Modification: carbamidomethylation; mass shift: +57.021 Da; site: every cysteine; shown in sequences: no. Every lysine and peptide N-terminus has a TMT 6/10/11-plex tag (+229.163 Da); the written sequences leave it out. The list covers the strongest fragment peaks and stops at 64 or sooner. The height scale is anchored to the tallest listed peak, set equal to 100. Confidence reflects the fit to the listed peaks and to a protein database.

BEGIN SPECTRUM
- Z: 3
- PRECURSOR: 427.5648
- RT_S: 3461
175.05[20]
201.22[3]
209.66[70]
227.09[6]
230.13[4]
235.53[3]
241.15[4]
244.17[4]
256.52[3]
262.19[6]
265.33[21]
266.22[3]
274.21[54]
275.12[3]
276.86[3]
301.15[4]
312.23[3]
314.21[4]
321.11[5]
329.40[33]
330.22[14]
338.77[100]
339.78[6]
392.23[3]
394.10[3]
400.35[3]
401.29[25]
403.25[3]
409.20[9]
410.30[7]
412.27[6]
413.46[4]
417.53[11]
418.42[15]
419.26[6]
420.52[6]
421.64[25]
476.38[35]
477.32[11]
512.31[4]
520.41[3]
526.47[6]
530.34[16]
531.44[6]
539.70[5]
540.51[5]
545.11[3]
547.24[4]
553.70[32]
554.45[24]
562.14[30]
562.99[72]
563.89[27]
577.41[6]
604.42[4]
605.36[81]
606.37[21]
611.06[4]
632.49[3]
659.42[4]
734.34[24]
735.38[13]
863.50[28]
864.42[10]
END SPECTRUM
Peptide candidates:
1. VFEEESRR | confident
Modifications: only the fixed ones
Elemental formula: C52[13C]4H90N15[15N]O18
Precursor mass error: +0.2 ppm
Share of listed intensity explained: 67%
Bonds covered: 6 of 7
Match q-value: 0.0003
Observed mass: 1279.673 Da
Matched peaks:
175.05  y1
209.66  y3(2+)
265.33  y4-H2O(2+)
274.21  y4(2+)
329.40  b1
338.77  y5(2+)
400.35  y3-H2O
401.29  y3-NH3
403.25  y6(2+)
418.42  y3
419.26  y3 iso1
421.64  prec-H2O(3+)
476.38  b2
477.32  b2 iso1
530.34  y4-NH3
531.44  y4-NH3 iso1
547.24  y4
553.70  b7(2+)
577.41  a3
605.36  b3
606.37  b3 iso1
734.34  b4
735.38  b4 iso1
863.50  b5
864.42  b5 iso1

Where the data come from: Sampled organism(s): Synechococcus elongatus PCC 7942 = FACHB-805. Sample details: strain: PCC 7942; time: dawn; extract: insoluble pellet fraction. Peptides were produced with trypsin as the protease. Fragmentation was carried out by CID, with Orbitrap Fusion Lumos as the instrument. Fragment masses are of low resolution, good to about 0.5 m/z.